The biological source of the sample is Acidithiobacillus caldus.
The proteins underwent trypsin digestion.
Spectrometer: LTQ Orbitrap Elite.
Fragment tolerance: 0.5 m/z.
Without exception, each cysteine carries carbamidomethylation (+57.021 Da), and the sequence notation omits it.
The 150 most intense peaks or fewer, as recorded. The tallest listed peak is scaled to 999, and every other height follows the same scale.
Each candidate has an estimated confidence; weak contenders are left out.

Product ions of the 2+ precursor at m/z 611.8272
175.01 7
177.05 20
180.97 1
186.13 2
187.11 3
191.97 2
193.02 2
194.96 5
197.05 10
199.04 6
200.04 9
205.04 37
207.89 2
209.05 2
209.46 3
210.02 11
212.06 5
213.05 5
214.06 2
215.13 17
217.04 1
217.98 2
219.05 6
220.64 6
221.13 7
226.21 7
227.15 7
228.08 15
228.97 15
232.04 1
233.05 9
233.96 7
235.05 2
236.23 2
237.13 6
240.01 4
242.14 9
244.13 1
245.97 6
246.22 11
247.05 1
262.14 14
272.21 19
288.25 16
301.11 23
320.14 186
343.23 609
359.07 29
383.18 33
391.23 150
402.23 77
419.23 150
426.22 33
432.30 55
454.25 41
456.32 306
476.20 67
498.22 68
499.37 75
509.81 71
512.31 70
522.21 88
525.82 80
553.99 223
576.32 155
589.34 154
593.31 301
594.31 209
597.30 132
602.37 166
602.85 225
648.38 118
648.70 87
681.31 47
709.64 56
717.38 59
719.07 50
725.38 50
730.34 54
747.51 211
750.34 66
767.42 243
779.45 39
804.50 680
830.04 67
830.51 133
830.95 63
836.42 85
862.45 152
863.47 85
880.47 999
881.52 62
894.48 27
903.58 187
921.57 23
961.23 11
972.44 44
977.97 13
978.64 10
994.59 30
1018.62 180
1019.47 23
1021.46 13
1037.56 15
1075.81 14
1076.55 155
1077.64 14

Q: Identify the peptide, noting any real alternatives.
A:
1. GFDVGQYLPVK (confident)

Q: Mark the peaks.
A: 205.04 = b2, 320.14 = b3, 343.23 = y3, 391.23 = a4, 419.23 = b4, 456.32 = y4, 476.20 = b5, 509.81 = y9++, 576.32 = a6, 602.37 = y5-NH3, 602.85 = parent-H2O++, 747.51 = y6, 750.34 = b7-NH3, 767.42 = b7, 804.50 = y7, 862.45 = b8-H2O, 880.47 = b8, 881.52 = b8 13C, 903.58 = y8, 1018.62 = y9, 1019.47 = y9 13C, 1076.55 = b10, 1077.64 = b10 13C

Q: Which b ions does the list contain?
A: b2, b3, b4, b5, b7, b8 and b10.